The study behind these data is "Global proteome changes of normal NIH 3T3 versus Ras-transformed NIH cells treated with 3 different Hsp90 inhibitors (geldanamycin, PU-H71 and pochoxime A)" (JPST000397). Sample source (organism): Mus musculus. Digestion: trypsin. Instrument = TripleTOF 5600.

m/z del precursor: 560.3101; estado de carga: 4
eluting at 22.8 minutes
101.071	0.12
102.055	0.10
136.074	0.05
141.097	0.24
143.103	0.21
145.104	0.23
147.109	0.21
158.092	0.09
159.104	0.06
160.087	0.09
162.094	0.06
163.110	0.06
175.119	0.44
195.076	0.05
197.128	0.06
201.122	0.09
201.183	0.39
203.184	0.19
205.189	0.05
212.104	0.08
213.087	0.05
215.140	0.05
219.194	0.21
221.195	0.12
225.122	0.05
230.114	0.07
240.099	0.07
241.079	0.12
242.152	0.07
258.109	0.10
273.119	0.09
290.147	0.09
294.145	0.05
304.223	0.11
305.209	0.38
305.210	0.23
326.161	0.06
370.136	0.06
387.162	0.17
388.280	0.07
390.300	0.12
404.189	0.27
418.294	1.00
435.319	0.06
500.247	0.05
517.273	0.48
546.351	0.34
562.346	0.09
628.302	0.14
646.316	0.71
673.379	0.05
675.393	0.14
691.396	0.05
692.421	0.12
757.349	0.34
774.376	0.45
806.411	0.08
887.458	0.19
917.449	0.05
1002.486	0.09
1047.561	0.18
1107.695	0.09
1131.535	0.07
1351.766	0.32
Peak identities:
* 175.119 = y1+
* 290.147 = y2+
* 404.189 = y3+
* 517.273 = y4+
* 646.316 = y5+
* 774.376 = y6+
* 887.458 = y7+
* 1002.486 = y8+
* 1131.535 = y9+
* 418.294 = b1+
* 546.351 = b2+
* 675.393 = b3+
* 1107.695 = b4+
* 1351.766 = b6+
* 158.092 = y1-NH3+
* 273.119 = y2-NH3+
* 387.162 = y3-NH3+
* 500.247 = y4-NH3+
* 628.302 = y5-H2O+
* 757.349 = y6-NH3+
* 390.300 = a1+
* 230.114 = internal QE-CO
* 240.099 = internal QE-H2O
* 242.152 = internal LQ
* 258.109 = internal QE
* 562.346 = internal EK(itraq8)
* 673.379 = internal EK(itraq8)E-H2O
* 691.396 = internal EK(itraq8)E
* 101.071 = immonium Q
* 102.055 = immonium E
* 305.210 = tag ion
Call: (itraq8)-LQEK(itraq8)EDLQELNDR
ID confidence: 0.99
Error: -0.0 ppm
Bond coverage: 12 of 12
Taxon: Mus musculus